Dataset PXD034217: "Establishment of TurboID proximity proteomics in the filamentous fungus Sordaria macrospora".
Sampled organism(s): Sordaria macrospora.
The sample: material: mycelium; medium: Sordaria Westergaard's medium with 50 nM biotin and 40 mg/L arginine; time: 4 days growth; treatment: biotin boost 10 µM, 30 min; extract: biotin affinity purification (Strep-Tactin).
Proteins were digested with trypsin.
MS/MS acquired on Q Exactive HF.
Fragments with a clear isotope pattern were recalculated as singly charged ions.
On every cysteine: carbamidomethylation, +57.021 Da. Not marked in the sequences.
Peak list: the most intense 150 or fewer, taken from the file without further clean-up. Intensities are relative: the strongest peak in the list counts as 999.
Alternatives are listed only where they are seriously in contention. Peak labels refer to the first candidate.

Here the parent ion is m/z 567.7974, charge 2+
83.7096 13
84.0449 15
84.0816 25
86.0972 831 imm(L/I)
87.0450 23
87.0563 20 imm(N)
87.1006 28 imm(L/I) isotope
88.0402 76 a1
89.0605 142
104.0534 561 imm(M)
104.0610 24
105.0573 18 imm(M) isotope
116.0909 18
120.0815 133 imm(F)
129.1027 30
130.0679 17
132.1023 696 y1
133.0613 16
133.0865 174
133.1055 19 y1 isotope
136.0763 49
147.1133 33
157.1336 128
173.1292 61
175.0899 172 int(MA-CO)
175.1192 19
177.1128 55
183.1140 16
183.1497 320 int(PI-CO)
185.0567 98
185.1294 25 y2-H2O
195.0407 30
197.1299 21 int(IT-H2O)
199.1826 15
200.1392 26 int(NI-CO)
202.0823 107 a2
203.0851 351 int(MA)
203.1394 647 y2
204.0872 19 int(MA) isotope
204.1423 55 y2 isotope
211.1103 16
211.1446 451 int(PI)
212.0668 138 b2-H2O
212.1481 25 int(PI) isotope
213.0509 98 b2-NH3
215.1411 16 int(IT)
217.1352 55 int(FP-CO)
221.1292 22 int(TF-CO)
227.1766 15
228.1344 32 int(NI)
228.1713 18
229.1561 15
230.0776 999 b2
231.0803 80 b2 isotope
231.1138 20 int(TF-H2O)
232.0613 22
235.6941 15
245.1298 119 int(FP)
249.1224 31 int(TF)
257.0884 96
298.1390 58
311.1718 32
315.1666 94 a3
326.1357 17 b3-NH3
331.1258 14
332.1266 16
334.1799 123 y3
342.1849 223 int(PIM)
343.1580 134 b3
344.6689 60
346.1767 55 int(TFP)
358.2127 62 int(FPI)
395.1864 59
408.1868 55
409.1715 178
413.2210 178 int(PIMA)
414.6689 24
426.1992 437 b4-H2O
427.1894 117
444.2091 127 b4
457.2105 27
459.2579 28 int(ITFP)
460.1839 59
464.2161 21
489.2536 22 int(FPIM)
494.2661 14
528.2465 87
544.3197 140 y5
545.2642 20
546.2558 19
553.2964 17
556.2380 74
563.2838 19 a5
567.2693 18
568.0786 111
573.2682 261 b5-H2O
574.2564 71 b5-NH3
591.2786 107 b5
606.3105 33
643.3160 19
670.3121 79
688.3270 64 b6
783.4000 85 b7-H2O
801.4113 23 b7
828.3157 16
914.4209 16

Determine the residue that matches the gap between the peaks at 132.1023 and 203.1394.
Peak-to-peak difference 71.0371; matches alanine (A), residue mass 71.0371.

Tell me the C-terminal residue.
L/I = leucine or isoleucine.

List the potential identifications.
DNITFPIMAL
Assignment confidence: 99%
Other candidates: none

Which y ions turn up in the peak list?
y1, y2, y3 and y5.